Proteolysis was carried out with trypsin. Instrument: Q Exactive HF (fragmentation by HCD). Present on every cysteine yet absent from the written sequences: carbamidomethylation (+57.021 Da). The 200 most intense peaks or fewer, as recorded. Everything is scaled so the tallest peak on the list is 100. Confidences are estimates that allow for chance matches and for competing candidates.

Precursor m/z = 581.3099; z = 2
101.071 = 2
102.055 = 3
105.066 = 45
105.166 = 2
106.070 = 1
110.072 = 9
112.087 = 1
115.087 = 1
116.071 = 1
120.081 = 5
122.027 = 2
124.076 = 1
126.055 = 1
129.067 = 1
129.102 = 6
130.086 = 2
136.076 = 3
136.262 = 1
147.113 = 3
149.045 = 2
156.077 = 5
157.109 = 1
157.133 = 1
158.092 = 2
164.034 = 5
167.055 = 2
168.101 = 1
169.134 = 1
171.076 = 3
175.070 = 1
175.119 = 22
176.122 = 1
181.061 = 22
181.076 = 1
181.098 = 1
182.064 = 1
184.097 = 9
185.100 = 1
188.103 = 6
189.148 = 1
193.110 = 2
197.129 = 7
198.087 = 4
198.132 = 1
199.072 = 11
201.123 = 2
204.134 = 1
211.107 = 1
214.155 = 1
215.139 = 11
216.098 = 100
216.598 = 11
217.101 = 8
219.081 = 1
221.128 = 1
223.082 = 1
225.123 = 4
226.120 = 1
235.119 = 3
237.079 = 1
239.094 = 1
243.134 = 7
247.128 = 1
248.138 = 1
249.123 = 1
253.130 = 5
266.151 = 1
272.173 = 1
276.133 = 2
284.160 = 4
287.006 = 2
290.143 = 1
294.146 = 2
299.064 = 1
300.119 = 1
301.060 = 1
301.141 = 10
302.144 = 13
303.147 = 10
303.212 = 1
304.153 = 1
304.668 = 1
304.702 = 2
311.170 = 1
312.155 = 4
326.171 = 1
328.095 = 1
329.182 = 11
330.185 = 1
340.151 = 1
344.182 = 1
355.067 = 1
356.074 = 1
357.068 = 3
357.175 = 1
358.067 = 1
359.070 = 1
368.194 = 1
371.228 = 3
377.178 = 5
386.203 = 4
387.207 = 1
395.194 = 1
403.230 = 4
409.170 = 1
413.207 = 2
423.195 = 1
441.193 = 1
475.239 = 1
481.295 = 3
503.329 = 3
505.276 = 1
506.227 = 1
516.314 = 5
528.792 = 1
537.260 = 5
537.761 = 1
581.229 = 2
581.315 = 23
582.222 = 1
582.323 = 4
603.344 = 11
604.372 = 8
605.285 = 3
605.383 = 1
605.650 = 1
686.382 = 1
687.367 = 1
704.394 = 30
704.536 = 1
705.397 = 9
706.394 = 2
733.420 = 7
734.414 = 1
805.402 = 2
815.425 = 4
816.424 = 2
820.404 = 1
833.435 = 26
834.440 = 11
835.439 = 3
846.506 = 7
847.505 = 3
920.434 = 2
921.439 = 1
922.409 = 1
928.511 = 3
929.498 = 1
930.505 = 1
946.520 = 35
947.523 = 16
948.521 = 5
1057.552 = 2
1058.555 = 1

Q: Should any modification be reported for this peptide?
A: Yes, namely succinylation on K8.

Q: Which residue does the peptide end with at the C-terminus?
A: Arginine (R).

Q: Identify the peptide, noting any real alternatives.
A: SQLETSLK(+100.02)R, very high

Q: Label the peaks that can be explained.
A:
ion	m/z
Q immonium	101.071
E immonium	102.055
R-17 immonium	112.087
y1-18	157.109
y1-17	158.092
y1	175.119
y1 iso1	176.122
a2	188.103
b2-18	198.087
b2-17	199.072
SL internal	201.123
LE-28 internal	215.139
b2	216.098
b2 iso1	217.101
LE-18 internal	225.123
LE internal	243.134
b3-18	311.170
b3-17	312.155
LET-18 internal	326.171
b3	329.182
b3 iso1	330.185
LET internal	344.182
y2-17	386.203
y2-17 iso1	387.207
y2	403.230
y3	516.314
y8-18^2	528.792
y4	603.344
y5-18	686.382
y5-17	687.367
y5	704.394
y5 iso1	705.397
y5 iso2	706.394
y6-18	815.425
y6-18 iso1	816.424
y6	833.435
y6 iso1	834.440
y6 iso2	835.439
y7-18	928.511
y7-17	929.498
y7-17 iso1	930.505
y7	946.520
y7 iso1	947.523
y7 iso2	948.521
y8-17	1057.552
y8-17 iso1	1058.555

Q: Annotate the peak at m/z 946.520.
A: m/z 946.520 = y7; the last 7 residues (LETSLKR), charge 1+.